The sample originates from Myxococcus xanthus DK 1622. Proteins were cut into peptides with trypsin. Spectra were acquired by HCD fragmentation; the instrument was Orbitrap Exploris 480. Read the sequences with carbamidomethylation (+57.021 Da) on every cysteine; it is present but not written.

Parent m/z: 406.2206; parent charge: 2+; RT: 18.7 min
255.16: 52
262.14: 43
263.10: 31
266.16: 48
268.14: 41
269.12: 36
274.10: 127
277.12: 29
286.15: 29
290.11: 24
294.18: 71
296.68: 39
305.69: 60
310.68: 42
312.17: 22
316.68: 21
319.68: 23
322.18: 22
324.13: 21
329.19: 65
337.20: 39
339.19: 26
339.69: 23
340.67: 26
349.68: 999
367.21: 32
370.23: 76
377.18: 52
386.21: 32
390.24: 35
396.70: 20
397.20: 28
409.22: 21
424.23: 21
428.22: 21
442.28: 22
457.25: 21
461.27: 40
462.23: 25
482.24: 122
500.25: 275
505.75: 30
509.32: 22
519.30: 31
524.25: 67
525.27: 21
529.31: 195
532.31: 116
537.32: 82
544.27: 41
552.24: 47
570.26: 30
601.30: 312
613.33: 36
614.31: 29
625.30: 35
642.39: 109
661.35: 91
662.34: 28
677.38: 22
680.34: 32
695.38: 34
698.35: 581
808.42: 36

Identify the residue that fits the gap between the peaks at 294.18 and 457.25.
The gap amounts to 163.07; the matching residue is tyrosine (Y) at residue mass 163.06.

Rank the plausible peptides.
{"IPGSYFK": "99%"}

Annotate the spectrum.
ion	m/z
y2	294.18
y6-H2O++	340.67
y6++	349.68
y3	457.25
b5-H2O	500.25
y4	544.27
y5	601.30
y6-H2O	680.34
y6	698.35
Likely co-fragmented peptide: ERVDLSDFEAAKDK/4 at m/z 406.46, with y2 262.14, b2 286.15, y3 390.24, y4 461.27, y5 532.31, b5 613.33, y6 661.35, y7 808.42